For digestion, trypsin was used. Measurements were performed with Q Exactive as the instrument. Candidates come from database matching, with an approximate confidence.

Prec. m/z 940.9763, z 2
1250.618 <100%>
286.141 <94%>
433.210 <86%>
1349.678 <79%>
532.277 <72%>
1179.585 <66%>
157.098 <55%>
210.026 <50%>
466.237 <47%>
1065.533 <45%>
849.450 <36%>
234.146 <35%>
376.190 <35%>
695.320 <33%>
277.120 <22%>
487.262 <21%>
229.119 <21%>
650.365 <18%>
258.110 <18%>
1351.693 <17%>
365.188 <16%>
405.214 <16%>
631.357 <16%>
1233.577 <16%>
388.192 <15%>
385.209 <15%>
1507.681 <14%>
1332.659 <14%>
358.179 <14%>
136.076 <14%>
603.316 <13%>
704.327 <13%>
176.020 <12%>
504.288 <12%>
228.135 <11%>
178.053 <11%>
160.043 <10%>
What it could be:
  GVEFVVANTDAQALTMSK, 0.99
Modifications: none
Calculated monoisotopic mass: 1879.9350 Da
Share of listed intensity explained: 77%
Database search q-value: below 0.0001
Observed mass: 1879.938 Da
Explained peaks: b2 (157.10), int VE (229.12), y2 (234.15), int EF (277.12), b3 (286.14), int VEF-H2O (358.18), y3 (365.19), int VEF (376.19), a4 (405.21), b4 (433.21), y4 (466.24), a5 (504.29), b5 (532.28), b6 (631.36), y6 (650.37), y8 (849.45), y10 (1065.53), y11 (1179.59), y12-NH3 (1233.58), y12 (1250.62), y13-NH3 (1332.66), y13 (1349.68)